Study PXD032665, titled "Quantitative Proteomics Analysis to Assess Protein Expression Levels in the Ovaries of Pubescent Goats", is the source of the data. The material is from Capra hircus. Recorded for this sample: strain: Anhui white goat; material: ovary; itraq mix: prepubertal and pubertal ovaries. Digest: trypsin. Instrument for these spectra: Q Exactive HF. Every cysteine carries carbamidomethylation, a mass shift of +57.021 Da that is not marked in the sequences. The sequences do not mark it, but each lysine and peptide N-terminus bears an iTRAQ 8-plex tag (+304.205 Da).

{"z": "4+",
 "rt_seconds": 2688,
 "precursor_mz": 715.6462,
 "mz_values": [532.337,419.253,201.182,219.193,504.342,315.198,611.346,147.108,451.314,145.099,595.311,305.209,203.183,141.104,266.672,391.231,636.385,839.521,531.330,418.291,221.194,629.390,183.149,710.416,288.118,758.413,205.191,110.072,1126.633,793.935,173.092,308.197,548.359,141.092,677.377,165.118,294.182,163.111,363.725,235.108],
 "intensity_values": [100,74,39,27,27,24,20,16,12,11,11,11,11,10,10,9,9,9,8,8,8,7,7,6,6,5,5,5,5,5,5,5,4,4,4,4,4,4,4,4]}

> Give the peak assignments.
173.09 -> int(TA) | 288.12 -> int(TAD) | 305.21 -> tag ion | 308.20 -> int(LPP) | 419.25 -> b1 | 451.31 -> y1 | 504.34 -> a2 | 532.34 -> b2 | 611.35 -> y2 | 629.39 -> b3 | 636.39 -> y5++ | 677.38 -> int(EDK) | 710.42 -> y3 | 758.41 -> y7++ | 793.94 -> y8++ | 839.52 -> b5 | 1126.63 -> b8

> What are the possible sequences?
NLPPLTADFAEDKEVCK (prob. 99%)

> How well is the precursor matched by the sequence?
By calculation the m/z is 715.6477, which means an error of -2.1 ppm.